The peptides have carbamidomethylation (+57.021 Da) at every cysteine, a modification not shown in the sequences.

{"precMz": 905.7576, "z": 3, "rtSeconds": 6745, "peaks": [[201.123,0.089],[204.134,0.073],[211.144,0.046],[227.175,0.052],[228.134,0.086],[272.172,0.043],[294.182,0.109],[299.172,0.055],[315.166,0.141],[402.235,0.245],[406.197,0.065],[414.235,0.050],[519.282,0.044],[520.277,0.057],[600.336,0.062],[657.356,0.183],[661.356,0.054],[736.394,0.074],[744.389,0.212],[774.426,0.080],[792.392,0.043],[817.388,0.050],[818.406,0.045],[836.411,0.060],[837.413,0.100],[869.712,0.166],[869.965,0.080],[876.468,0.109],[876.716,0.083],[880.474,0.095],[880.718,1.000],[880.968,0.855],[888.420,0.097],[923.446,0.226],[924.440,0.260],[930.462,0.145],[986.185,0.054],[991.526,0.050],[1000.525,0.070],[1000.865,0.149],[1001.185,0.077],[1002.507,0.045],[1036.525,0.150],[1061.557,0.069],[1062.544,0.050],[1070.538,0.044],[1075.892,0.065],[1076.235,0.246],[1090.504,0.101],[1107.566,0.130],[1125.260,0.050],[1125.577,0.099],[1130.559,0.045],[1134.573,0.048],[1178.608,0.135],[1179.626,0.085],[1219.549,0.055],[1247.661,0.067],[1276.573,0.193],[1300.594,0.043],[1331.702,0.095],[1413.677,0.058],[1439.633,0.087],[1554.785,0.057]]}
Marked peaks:
204.134 y2
402.235 y4
600.336 y6
657.356 y7
744.389 y8
817.388 b7
888.420 b8
930.462 y9
1090.504 y10
1219.549 y11
1276.573 y12
1439.633 y13
Hits: {"AKGYSYFALQFYGECWSGPTPTGK": 0.99}
Mods: only the fixed ones
Calculated monoisotopic mass: 2714.2475 Da
Intensity explained: 20%
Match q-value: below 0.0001
Source protein: Uncharacterized protein (NEMVEDRAFT_v1g243529, A7S8B2)
Precursor neutral mass: 2714.251 Da

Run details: Taxonomy: Nematostella vectensis. The peptides come from proteins digested with trypsin. Fragmentation was carried out by HCD, with Q Exactive as the instrument.